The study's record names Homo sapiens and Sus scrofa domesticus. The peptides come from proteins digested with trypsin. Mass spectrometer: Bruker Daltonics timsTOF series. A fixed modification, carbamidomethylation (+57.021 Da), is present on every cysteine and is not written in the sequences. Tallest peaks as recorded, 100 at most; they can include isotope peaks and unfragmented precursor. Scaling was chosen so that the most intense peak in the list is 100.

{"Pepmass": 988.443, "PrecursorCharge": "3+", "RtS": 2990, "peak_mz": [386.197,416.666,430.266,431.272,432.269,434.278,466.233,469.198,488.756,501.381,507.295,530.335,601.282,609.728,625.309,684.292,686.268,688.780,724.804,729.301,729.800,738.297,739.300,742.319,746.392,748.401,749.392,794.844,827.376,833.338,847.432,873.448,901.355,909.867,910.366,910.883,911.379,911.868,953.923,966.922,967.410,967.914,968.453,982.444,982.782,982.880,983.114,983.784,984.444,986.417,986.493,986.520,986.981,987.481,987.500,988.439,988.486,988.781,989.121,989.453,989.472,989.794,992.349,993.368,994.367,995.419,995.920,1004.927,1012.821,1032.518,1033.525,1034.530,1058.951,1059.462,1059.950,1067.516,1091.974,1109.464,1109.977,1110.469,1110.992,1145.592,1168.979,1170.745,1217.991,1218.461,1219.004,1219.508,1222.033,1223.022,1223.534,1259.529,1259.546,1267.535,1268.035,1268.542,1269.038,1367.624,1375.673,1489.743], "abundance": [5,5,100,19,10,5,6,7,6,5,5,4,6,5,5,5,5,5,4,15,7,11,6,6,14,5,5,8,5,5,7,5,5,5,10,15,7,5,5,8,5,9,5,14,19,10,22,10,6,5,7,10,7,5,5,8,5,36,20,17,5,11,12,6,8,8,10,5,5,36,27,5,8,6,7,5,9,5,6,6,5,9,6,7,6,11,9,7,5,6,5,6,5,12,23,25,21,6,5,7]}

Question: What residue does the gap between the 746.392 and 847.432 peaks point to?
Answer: For a gap of 101.040, the match is threonine (T), with residue mass 101.048.

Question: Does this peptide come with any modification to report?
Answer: The answer is no.

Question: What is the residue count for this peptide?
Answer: It has 27 residues.

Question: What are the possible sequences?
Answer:
  HCVAGCFCPEGTVLDDIGQTGCVPVSK [99%]

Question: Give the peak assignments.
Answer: 416.666 (b7^2), 430.266 (y4), 431.272 (y4+i), 609.728 (b10^2), 729.301 (b13-H2O^2), 729.800 (b13-H2O^2+i), 738.297 (b13^2), 746.392 (y7), 794.844 (b14^2), 847.432 (y8), 873.448 (y17^2), 909.867 (b16^2), 910.366 (b16^2+i), 982.444 (p-H2O^3), 982.782 (p-H2O^3+i), 983.114 (p-H2O^3+2i), 986.493 (y19^2), 992.349 (b8), 1032.518 (y10), 1033.525 (y10+i), 1034.530 (y10+2i), 1058.951 (b19^2), 1059.462 (b19^2+i), 1109.464 (b20^2), 1145.592 (y11), 1217.991 (b22^2), 1218.461 (b10), 1267.535 (b23^2), 1268.035 (b23^2+i), 1268.542 (b23^2+2i), 1269.038 (b23^2+3i), 1375.673 (y13)

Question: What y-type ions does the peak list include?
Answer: y4, y7, y8, y10, y11, y13, y17 and y19.

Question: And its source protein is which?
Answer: Mucin-5AC (MUC5AC, P98088, Homo sapiens), residues 367 to 393.